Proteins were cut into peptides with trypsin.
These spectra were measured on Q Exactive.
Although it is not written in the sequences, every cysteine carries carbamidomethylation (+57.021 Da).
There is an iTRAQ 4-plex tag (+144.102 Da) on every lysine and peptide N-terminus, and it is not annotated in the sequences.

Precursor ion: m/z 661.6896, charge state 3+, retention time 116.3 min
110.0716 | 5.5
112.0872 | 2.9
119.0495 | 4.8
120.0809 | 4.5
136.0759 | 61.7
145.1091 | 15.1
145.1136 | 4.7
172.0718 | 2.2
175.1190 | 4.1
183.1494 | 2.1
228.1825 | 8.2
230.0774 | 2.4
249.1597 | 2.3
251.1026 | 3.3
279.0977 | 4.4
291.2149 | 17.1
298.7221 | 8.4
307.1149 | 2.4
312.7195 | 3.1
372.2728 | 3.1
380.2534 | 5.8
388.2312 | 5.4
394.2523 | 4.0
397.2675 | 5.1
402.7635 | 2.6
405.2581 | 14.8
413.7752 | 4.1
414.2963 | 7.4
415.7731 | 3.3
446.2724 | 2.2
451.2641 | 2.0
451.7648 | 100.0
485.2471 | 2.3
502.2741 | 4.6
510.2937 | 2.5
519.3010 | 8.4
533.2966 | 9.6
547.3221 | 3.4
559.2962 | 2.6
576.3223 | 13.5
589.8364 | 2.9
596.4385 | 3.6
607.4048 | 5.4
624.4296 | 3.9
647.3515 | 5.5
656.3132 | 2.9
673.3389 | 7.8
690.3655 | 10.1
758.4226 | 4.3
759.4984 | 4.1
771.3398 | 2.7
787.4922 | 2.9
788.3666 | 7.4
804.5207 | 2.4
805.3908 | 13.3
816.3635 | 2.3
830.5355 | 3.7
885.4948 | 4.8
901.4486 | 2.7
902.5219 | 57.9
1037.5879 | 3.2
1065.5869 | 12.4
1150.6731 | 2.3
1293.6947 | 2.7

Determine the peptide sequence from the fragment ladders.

Precursor record: m/z 661.6896 | charge 3+ | neutral mass 1982.047 Da.

y series, reading in from the C-terminus, initial value water plus a proton (19.018):
y1 291.2149: +272.1971 = K(+144.10)
y2 405.2581: +114.0432 = N
y3 519.3010: +114.0429 = N
y4 576.3223: +57.0213 = G
y5 690.3655: +114.0432 = N
y6 805.3908: +115.0253 = D
Interval from the last y ion to the full peptide (MH+): 1177.66 = a gap (residues unknown)

b series read N-terminus first; origin at a proton (1.007):
b2 414.2963: +413.2890 = possibly L/I + R, after taking off the terminal +144.10
b4 624.4296: +210.1333 = possibly L/I + P
b5 787.4922: +163.0626 = Y
b6 902.5219: +115.0297 = D
b7 1065.5869: +163.0650 = Y
b9 1293.6947: +228.1078 = possibly D + L/I, or E + V, or M + P

Given the precursor mass, the b ion at 1065.5869 and the y ion at 805.3908 break bonds that are 113.08 apart: L/I

Together the steps give (413.2890 Da)(210.1333 Da)YDYLDNGNNK, with each open stretch written as its mass. L is written for L/I.

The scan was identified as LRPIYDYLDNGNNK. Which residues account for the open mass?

413.2890: (itraq4)-LR, 413.287 by calculation
210.1333: PI, 210.137 by calculation
The whole peptide comes to 1982.047 Da, against 1982.047 measured.

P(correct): 99%
Explained peaks: 112.09 = imm R-NH3, 136.08 = imm Y, 145.11 = whole tag, 172.07 = internal-NG, 230.08 = internal-DN, 251.10 = internal-YD-CO, 279.10 = internal-YD, 291.21 = y1, 312.72 = b4 2+, 388.23 = y2-NH3, 394.25 = b5 2+, 397.27 = b2-NH3, 405.26 = y2, 414.30 = b2, 451.76 = b6 2+, 502.27 = y3-NH3, 519.30 = y3, 533.30 = b7 2+, 559.30 = y4-NH3, 576.32 = y4, 589.84 = b8 2+, 596.44 = a4, 607.40 = b4-NH3, 624.43 = b4, 647.35 = b9 2+, 673.34 = y5-NH3, 690.37 = y5, 759.50 = a5, 787.49 = b5, 788.37 = y6-NH3, 805.39 = y6, 885.49 = b6-NH3, 901.45 = y7-NH3, 902.52 = b6, 1037.59 = a7, 1065.59 = b7, 1293.69 = b9